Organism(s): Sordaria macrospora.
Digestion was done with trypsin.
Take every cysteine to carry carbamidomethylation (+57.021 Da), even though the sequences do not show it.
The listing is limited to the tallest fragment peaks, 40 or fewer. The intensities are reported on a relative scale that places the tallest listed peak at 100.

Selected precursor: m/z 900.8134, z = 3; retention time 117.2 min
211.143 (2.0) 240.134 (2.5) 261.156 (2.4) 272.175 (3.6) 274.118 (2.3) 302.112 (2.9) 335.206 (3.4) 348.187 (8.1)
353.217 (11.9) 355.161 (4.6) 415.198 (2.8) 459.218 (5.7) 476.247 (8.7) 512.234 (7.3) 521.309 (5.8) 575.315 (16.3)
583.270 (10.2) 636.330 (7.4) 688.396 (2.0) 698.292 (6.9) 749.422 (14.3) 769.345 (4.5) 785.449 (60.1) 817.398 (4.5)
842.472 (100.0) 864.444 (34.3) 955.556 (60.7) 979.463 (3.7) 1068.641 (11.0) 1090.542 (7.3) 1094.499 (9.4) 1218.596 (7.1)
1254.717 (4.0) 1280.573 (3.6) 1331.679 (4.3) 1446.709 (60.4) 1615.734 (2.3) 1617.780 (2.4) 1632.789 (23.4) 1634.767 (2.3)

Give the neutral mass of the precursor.
2699.418 Da, obtained as 3 × (m/z − 1.00728).

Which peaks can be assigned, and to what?
261.156	y3
348.187	y4
476.247	y5
575.315	y6
688.396	y7
785.449	y8
842.472	y9
955.556	y10
1068.641	y11
1254.717	y12
240.134	b2
353.217	b3
521.309	b5
636.330	b6
749.422	b7
864.444	b8
1090.542	b10
1218.596	b11
1331.679	b12
1446.709	b13
1632.789	b14
459.218	y5-17
335.206	b3-18
211.143	LP internal
274.118	DW-28 internal
302.112	DW internal
355.161	PEQ internal
415.198	LDW internal
512.234	PADLD internal
583.270	PEQLD internal
769.345	PEQLDW internal

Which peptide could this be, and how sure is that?
1. [-17.0265]-QKLPADLDPEQLDWILGPIVQSGGK - very strong, 99%